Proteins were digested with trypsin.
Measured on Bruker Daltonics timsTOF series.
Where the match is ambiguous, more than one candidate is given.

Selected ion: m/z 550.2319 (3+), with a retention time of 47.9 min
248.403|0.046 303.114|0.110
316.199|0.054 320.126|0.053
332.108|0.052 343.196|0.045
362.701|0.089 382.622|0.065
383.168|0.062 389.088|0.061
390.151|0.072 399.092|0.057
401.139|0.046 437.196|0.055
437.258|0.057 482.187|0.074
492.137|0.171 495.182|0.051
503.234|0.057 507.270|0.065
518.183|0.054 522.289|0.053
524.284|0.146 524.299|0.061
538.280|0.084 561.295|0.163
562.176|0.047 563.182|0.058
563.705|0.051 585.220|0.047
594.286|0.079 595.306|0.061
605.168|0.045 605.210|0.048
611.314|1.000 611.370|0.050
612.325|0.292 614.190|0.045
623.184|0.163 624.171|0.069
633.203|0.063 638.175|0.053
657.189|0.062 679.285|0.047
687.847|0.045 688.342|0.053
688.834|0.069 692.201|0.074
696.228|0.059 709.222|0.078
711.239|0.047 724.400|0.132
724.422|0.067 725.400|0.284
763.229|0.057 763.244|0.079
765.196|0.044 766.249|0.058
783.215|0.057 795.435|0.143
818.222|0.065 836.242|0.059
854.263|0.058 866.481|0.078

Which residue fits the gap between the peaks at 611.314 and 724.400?
Measured gap 113.086 versus residue mass 113.084: a match to leucine or isoleucine (L/I).

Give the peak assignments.
  437.258 y3+
  524.284 y4+
  611.314 y5+
  724.400 y6+
  362.701 y6++
  795.435 y7+
  866.481 y8+
  332.108 b3+
  492.137 b4+
  623.184 b5+
  783.215 b6+
  854.263 b7+
  594.286 y5-NH3+
  605.168 b5-H2O+
  765.196 b6-H2O+
  836.242 b7-H2O+
  303.114 internal-C(cam)AA
  343.196 internal-AALS

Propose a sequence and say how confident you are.
SEDC(cam)MC(cam)AALSSYVR (99%)

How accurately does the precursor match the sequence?
The calculated value is m/z 550.2303, and the resulting error is +2.9 ppm.

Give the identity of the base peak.
m/z 611.314 corresponds to y5+, i.e. the last 5 residues (SSYVR), charge 1+.

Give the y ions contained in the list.
y3, y4, y5, y6, y7 and y8.

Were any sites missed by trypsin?
Missed cleavages: none.